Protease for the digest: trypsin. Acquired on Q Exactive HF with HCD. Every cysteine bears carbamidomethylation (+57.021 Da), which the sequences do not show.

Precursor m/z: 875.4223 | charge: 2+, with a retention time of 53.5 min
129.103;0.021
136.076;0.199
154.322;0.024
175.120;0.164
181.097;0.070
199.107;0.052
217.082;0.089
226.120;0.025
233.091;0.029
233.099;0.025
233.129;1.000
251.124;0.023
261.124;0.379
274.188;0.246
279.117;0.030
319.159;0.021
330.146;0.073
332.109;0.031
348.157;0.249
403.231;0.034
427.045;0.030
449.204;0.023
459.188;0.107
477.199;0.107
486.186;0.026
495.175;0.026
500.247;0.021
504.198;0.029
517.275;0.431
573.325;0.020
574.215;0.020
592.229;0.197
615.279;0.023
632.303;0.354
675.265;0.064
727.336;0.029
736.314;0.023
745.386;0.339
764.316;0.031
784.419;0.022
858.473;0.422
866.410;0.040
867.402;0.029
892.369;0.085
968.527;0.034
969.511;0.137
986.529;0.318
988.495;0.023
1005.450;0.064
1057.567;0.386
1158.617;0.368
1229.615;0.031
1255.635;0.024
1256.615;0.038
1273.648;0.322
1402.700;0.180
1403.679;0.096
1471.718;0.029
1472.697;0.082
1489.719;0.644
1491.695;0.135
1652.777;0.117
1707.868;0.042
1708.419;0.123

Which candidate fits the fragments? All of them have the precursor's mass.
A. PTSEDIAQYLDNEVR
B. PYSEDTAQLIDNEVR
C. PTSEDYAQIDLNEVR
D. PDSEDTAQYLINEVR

Option B: PYSEDTAQLIDNEVR. The counts of b and y ions that match are 9 for A, 21 for B, 13 for C and 5 for D.

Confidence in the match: 99%
Identified fragments: 175.120 is y1; 274.188 is y2; 403.231 is y3; 517.275 is y4; 632.303 is y5; 745.386 is y6; 858.473 is y7; 986.529 is y8; 1057.567 is y9; 1158.617 is y10; 1273.648 is y11; 1402.700 is y12; 1489.719 is y13; 1652.777 is y14; 261.124 is b2; 348.157 is b3; 477.199 is b4; 592.229 is b5; 764.316 is b7; 892.369 is b8; 1005.450 is b9; 500.247 is y4-NH3; 615.279 is y5-NH3; 968.527 is y8-H2O; 969.511 is y8-NH3; 1255.635 is y11-H2O; 1256.615 is y11-NH3; 1471.718 is y13-H2O; 1472.697 is y13-NH3; 330.146 is b3-H2O; 459.188 is b4-H2O; 574.215 is b5-H2O; 675.265 is b6-H2O; 233.129 is a2; 449.204 is a4; 736.314 is a7; 866.410 is parent-H2O²⁺; 217.082 is internal SE; 332.109 is internal SED; 495.175 is internal YSED; 136.076 is immonium Y